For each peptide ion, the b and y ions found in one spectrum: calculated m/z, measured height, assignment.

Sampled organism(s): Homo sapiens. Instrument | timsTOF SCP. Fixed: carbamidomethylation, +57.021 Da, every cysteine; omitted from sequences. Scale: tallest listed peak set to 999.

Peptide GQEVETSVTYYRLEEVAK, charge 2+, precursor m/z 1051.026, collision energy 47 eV
{218.150, 909} y2,{315.130, 741} b3,{414.198, 999} b4,{575.304, 808} y5,{1457.763, 808} y12

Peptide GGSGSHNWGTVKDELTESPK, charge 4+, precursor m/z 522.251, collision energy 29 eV
{244.166, 500} y2,{331.198, 459} y3,{337.690, 424} y6^2+,{460.240, 468} y4,{483.195, 232} b6,
{523.772, 277} y9^2+,{561.288, 740} y5,{573.306, 999} y10^2+,{597.238, 254} b7,{623.830, 504} y11^2+,
{642.292, 598} b13^2+,{652.341, 589} y12^2+,{674.372, 401} y6,{706.813, 94} b14^2+,{745.380, 379} y13^2+,
{783.317, 263} b8,{802.402, 384} y14^2+,{803.415, 330} y7,{840.338, 334} b9,{870.931, 241} y15^2+,
{918.441, 236} y8,{1046.536, 303} y9

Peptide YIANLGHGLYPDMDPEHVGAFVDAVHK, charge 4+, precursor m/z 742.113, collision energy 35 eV
{277.155, 631} b2,{284.172, 725} y2,{285.156, 424} y5^2+,{348.192, 502} b3,{454.277, 999} y4,
{462.235, 301} b4,{470.256, 776} b9^2+,{569.304, 541} y5,{590.317, 653} y11^2+,{632.340, 391} b6,
{657.828, 524} b12^2+,{668.373, 112} y6,{703.365, 447} y13^2+,{760.878, 469} y14^2+,{769.399, 474} b7,
{815.441, 508} y7,{826.398, 508} y15^2+,{826.421, 670} b8,{883.912, 447} y16^2+,{886.478, 368} y8,
{932.438, 592} y17^2+,{939.505, 575} b9,{943.500, 458} y9,{1011.973, 419} b18^2+,{1042.568, 346} y10,
{1099.023, 301} y20^2+,{1102.568, 151} b10,{1651.790, 385} y15

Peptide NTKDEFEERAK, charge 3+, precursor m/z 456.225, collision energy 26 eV
{368.169, 830} b6^2+,{374.251, 701} y3,{390.206, 258} y6^2+,{503.294, 403} y4,{512.241, 999} y8^2+,
{588.262, 274} b5,{626.812, 758} y10^2+,{632.336, 870} y5,{735.331, 411} b6,{779.405, 387} y6,
{908.447, 459} y7,{1023.474, 338} y8

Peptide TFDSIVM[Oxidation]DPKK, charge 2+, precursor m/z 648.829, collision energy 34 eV
{249.123, 743} b2,{275.208, 601} y2,{364.150, 755} b3,{372.261, 437} y3,{451.182, 772} b4,
{487.287, 528} y4,{564.266, 403} b5,{634.323, 999} y5,{663.335, 312} b6,{733.391, 749} y6,
{846.475, 329} y7,{933.507, 392} y8,{1048.534, 449} y9

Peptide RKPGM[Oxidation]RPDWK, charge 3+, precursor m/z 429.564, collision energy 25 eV
{285.203, 254} b2,{333.192, 360} y2,{371.711, 248} b6^2+,{439.278, 86} b4,{448.219, 223} y3,
{453.219, 301} y7^2+,{477.751, 999} b8^2+,{545.272, 115} y4,{570.790, 579} b9^2+,{586.313, 287} b5

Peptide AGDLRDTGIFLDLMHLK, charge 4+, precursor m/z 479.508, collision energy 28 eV
{397.256, 611} y3,{528.296, 743} y4,{628.305, 368} b6,{641.380, 486} y5,{756.407, 999} y6,
{786.374, 808} b8,{828.414, 894} b15^2+,{869.491, 592} y7,{899.458, 539} b9,{1016.560, 447} y8

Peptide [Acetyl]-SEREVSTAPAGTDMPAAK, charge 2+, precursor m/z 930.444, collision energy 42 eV
{289.187, 999} y3,{386.240, 496} y4,{517.280, 807} y5,{544.236, 671} b4,{632.307, 304} y6,
{730.337, 264} b6,{831.384, 591} b7,{902.421, 480} b8,{958.466, 232} y10,{1029.503, 408} y11

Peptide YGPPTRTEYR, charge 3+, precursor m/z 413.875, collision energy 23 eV
{338.182, 561} y2,{461.741, 999} y7^2+,{510.267, 662} y8^2+,{533.254, 59} b9^2+,{538.778, 844} y9^2+,
{568.273, 630} y4

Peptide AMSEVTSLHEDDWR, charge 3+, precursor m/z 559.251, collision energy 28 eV
{290.117, 400} b3,{361.198, 999} y2,{419.159, 340} b4,{429.180, 764} y6^2+,{476.225, 250} y3,
{485.723, 175} y7^2+,{518.228, 360} b5,{529.239, 729} y8^2+,{543.250, 639} b10^2+,{579.762, 539} y9^2+,
{591.252, 420} y4,{629.297, 804} y10^2+,{693.818, 544} y11^2+,{720.295, 210} y5,{737.334, 889} y12^2+,
{857.354, 330} y6,{970.438, 365} y7,{1057.470, 120} y8,{1158.517, 50} y9